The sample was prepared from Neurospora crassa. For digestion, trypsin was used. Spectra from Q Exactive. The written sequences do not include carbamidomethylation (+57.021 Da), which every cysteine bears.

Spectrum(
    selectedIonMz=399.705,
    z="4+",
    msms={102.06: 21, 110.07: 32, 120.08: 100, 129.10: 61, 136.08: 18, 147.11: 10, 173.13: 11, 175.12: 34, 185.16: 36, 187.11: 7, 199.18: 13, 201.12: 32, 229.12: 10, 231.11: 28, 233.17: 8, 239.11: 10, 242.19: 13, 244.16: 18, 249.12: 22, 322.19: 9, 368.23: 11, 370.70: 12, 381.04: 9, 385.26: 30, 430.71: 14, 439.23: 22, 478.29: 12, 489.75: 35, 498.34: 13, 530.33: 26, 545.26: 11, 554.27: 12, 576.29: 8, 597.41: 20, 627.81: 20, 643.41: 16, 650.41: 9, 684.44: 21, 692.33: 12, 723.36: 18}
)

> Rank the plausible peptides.
IVEFETHFDRFR
Confidence in the match: 0.99

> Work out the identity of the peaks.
[(175.12, "y1"), (322.19, "y2"), (478.29, "y3"), (370.70, "y5 2+"), (439.23, "y6 2+"), (489.75, "y7 2+"), (554.27, "y8 2+"), (627.81, "y9 2+"), (692.33, "y10 2+"), (576.29, "y4-NH3"), (723.36, "y5-NH3"), (430.71, "y6-NH3 2+"), (545.26, "y8-H2O 2+"), (185.16, "a2"), (201.12, "VE-CO internal"), (229.12, "VE internal"), (239.11, "TH internal"), (102.06, "imm E"), (110.07, "imm H"), (120.08, "imm F")]

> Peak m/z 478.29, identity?
The peak at m/z 478.29 is assigned to y3, which represents the last 3 residues (RFR), charge 1+.

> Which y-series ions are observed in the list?
y1, y2, y3, y5, y6, y7, y8, y9 and y10.

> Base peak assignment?
The peak at m/z 120.08 is assigned to imm F, which represents the immonium ion of phenylalanine.